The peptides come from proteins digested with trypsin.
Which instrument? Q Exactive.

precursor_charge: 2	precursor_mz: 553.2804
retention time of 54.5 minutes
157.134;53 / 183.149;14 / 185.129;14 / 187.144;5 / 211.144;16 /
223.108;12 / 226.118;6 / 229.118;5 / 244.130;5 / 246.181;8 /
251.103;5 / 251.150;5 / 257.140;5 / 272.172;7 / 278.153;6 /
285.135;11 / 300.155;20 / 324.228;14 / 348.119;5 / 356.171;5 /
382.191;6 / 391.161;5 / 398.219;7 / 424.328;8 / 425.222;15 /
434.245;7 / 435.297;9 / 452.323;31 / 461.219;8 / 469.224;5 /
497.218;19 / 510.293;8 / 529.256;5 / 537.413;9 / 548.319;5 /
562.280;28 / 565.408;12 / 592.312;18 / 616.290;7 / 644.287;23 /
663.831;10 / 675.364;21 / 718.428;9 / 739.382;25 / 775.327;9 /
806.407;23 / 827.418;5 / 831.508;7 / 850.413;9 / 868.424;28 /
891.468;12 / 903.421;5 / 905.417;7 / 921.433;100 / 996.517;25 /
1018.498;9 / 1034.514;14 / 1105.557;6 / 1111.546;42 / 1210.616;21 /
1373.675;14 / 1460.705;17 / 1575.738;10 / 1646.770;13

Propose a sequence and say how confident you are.
ALDMLHFMK (0.99)

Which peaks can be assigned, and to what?
921.433	y7
157.134	a2
562.280	y4
806.407	y6
675.364	y5
300.155	b3
497.218	internal DMLH
425.222	y3
185.129	b2
1034.514	y8
461.219	y7(2+)
398.219	internal LHF
1105.557	p
382.191	internal MLH
278.153	y2
529.256	internal MLHF
903.421	y7-H2O
Likely also present: KIPIIADSYVDKEFGTGMVK [z=4] - y2 246.181, y4 434.245, b4 452.323, b5 565.408, y6 592.312, y7 739.382, y8 868.424, y9 996.517, y10 1111.546, y11 1210.616, y12 1373.675, y13 1460.705, y14 1575.738, y15 1646.770